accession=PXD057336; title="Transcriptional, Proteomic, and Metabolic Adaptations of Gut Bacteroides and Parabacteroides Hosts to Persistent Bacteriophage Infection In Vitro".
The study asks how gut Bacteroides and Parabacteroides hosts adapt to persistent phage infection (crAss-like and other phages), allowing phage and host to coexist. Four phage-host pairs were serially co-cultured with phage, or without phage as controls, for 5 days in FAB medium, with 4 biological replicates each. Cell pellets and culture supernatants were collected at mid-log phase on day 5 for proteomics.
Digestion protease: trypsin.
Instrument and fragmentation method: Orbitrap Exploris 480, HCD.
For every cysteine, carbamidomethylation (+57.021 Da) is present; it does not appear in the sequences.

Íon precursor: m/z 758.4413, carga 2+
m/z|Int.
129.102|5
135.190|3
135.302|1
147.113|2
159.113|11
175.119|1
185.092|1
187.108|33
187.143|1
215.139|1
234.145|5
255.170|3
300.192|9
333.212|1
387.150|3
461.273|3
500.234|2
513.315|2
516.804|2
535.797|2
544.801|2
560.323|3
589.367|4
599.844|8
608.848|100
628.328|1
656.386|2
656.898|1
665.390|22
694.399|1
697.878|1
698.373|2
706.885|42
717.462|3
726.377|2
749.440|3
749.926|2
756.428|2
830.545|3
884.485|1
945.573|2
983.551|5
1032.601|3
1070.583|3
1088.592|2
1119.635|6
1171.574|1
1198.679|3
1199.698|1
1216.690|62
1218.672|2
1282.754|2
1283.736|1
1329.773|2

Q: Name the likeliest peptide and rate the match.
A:
1. SVIPSSDIKKGAVSK [0.99]

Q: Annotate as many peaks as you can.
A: y1-H2O (129.102) | y1 (147.113) | a2 (159.113) | int. PS (185.092) | b2 (187.108) | y2 (234.145) | b3 (300.192) | y3 (333.212) | int. PSSD (387.150) | y5 (461.273) | int. PSSDI (500.234) | y10^2 (516.804) | y11^2 (560.323) | y6 (589.367) | y12-H2O^2 (599.844) | y12^2 (608.848) | int. PSSDIK (628.328) | y13-H2O^2 (656.386) | y13^2 (665.390) | y7 (717.462) | parent-H2O^2 (749.440) | parent-NH3^2 (749.926) | y8 (830.545) | y9 (945.573) | y10 (1032.601) | y11 (1119.635) | y12-H2O (1198.679) | y12 (1216.690) | y13 (1329.773)

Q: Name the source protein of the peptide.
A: Large ribosomal subunit protein uL14 (rplN, A0A139L2W5, Bacteroides intestinalis), residues 45 to 59.